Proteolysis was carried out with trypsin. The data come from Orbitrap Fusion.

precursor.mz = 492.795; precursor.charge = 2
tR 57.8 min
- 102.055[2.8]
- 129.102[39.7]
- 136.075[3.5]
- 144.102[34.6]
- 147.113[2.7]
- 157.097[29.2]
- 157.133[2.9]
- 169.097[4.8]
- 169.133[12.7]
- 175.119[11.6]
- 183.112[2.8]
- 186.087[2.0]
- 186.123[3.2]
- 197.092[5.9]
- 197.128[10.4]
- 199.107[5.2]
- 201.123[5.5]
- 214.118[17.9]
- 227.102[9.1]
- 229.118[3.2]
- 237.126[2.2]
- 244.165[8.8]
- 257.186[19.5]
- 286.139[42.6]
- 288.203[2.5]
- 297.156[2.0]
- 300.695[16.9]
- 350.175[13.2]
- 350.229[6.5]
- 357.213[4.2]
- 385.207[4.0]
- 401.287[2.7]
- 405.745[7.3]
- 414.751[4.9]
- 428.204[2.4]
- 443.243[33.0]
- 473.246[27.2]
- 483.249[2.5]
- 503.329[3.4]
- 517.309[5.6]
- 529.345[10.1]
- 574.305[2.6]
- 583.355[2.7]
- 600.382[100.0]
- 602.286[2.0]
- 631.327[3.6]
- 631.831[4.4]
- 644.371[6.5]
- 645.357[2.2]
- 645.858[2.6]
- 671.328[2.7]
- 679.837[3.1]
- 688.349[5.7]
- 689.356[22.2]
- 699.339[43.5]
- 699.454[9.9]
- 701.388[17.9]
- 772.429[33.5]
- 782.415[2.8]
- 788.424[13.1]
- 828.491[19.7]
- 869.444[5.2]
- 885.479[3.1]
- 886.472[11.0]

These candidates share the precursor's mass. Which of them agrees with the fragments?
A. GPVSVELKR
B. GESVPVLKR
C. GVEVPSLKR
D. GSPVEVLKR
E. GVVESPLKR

Best fit: C

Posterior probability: 99%
Peak annotations: 102.06 is Imm-E, 129.10 is a2, 157.10 is b2, 175.12 is y1, 286.14 is b3, 300.70 is y5^2, 350.23 is y6^2, 357.21 is a4, 385.21 is b4, 414.75 is y7^2, 503.33 is y4, 583.36 is y5-NH3, 600.38 is y5, 699.45 is y6, 828.49 is y7
Probably mixed in: VNAGDQLIR (2+), giving 214.12 is b2, 288.20 is y2, 401.29 is y3, 529.35 is y4, 644.37 is y5, 701.39 is y6, 772.43 is y7, 886.47 is y8